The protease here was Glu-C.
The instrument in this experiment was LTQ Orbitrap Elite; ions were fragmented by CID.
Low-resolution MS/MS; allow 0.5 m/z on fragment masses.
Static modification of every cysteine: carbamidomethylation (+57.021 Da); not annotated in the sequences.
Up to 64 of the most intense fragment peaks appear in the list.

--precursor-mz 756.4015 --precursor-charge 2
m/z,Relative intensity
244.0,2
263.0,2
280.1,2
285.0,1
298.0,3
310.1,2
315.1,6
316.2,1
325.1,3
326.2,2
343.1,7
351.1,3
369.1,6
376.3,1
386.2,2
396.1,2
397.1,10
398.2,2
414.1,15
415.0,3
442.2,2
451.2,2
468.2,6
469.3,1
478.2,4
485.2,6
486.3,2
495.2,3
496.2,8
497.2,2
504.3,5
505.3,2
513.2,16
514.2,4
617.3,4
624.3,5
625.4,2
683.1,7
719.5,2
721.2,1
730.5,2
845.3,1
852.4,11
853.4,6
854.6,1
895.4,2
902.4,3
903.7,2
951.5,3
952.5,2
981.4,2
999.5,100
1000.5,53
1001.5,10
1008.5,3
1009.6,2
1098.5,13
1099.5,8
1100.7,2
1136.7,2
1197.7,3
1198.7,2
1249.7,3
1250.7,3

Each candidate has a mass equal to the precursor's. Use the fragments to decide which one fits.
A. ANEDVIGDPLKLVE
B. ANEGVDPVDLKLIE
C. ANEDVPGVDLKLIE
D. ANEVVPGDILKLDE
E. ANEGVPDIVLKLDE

Answer: D
A count of matched b and y ions gives 4 for A, 6 for B, 6 for C, 20 for D and 14 for E.

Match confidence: 99%
Ions assigned:
999.5  y_9
1000.5  y_9 isotope
513.2  b_5
414.1  b_4
1098.5  y_10
397.1  b_4-NH3
1099.5  y_10 isotope
496.2  b_5-NH3
485.2  a_5
315.1  b_3
504.3  y_4
617.3  y_5
514.2  b_5 isotope
1008.5  b_10
298.0  b_3-NH3
415.0  b_4 isotope
1249.7  b_12
1250.7  b_12 isotope
1197.7  y_11
495.2  b_5-H2O
902.4  y_8
730.5  y_6
1009.6  b_10 isotope
263.0  y_2
497.2  b_5-NH3 isotope
1198.7  y_11 isotope
895.4  b_9
396.1  b_4-H2O
386.2  a_4
398.2  b_4-NH3 isotope
505.3  y_4 isotope